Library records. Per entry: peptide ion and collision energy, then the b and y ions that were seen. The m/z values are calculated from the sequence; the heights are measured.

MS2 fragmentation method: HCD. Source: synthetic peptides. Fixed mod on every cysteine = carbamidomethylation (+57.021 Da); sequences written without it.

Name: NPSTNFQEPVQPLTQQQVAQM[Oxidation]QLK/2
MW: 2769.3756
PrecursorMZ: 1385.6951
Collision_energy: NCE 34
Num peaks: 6
212.1030 63 b2
661.2940 55 b6
734.3865 49 y6
918.3952 53 b8
1318.6783 56 y11
1528.8152 100 y13

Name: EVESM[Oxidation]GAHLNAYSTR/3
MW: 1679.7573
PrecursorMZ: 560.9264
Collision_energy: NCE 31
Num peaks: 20
175.1190 13 y1
229.1183 100 b2
263.6346 2 y4^2+
358.1609 56 b3
363.1987 14 y3
481.2462 1 y8^2+
485.7186 5 b9^2+
516.7647 1 y9^2+
526.2620 6 y4
545.2755 10 y10^2+
578.2586 1 b11^2+
597.2991 2 y5
618.7932 4 y11^2+
662.3091 17 y12^2+
703.3063 1 b13^2+
711.3420 15 y6
726.8304 6 y13^2+
776.3646 3 y14^2+
824.4261 5 y7
961.4850 1 y8

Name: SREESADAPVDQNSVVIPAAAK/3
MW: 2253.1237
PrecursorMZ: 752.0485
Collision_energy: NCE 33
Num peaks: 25
147.1128 17 y1
218.1499 7 y2
244.1404 2 b2
289.1870 11 y3
388.1645 4 b7^2+
423.6830 7 b8^2+
457.2769 100 y5
472.2094 10 b9^2+
502.2256 7 b4
570.3610 20 y6
589.2576 4 b5
660.2947 7 b6
669.4294 48 y7
743.8239 7 b14^2+
768.4978 20 y8
775.3217 73 b7
833.4440 5 y17^2+
846.3588 97 b8
855.5298 14 y9
943.4116 4 b9
969.5728 13 y10
1042.4800 25 b10
1157.5070 30 b11
1212.6583 8 y12
1285.5656 7 b12

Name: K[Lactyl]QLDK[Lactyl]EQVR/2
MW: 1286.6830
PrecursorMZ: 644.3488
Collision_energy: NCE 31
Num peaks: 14
175.1190 100 y1
266.1479 1 y4^2+
274.1874 6 y2
329.1819 53 b2
402.2459 12 y3
442.2660 16 b3
531.2885 17 y4
557.2930 6 b4
731.4046 27 y5
757.4091 2 b5
846.4316 33 y6
886.4517 1 b6
959.5156 90 y7
1087.5742 14 y8

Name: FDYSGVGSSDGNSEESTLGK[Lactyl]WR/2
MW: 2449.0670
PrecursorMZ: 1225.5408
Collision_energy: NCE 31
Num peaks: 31
175.1190 100 y1
263.1026 13 b2
361.1983 40 y2
426.1660 15 b3
513.1980 11 b4
561.3143 14 y3
570.2195 9 b5
618.3358 48 y4
669.2878 39 b6
718.3442 1 y12^2+
726.3093 2 b7
731.4199 17 y5
832.4676 25 y6
891.4005 7 y16^2+
919.4996 31 y7
940.9347 9 y17^2+
969.4454 4 y18^2+
1012.9614 6 y19^2+
1048.5422 35 y8
1094.4930 2 y20^2+
1177.5848 10 y9
1264.6168 19 y10
1378.6598 4 y11
1435.6812 18 y12
1531.5819 1 b15
1550.7081 12 y13
1637.7401 14 y14
1724.7722 13 y15
1781.7937 27 y16
1832.7457 1 b18
1937.8835 2 y18

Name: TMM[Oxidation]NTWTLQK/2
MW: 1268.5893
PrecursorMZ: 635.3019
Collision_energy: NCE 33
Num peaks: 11
147.1128 89 y1
233.0954 52 b2
275.1714 51 y2
380.1308 20 b3
388.2554 55 y3
489.3031 83 y4
494.1738 9 b4
675.3824 66 y5
776.4301 48 y6
890.4730 88 y7
1037.5084 100 y8

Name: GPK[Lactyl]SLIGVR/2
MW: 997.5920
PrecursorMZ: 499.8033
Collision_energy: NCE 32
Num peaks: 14
155.0815 54 b2
175.1190 36 y1
274.1874 4 y2
331.2088 30 y3
355.1976 50 b3
422.7662 2 y7^2+
442.2296 9 b4
471.2926 41 y8^2+
555.3137 3 b5
557.3770 19 y5
644.4090 100 y6
668.3978 1 b6
725.4192 1 b7
844.5251 36 y7

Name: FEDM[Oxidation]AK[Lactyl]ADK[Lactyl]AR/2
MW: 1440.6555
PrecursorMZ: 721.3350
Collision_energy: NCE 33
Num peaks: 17
175.1190 34 y1
246.1561 16 y2
277.1183 25 b2
392.1452 31 b3
416.7298 3 y6^2+
446.2722 33 y3
525.7661 2 y8^2+
539.1806 6 b4
561.2991 38 y4
583.2795 3 y9^2+
610.2177 6 b5
632.3362 100 y5
832.4523 73 y6
903.4894 67 y7
1050.5248 11 y8
1165.5518 25 y9
1294.5944 4 y10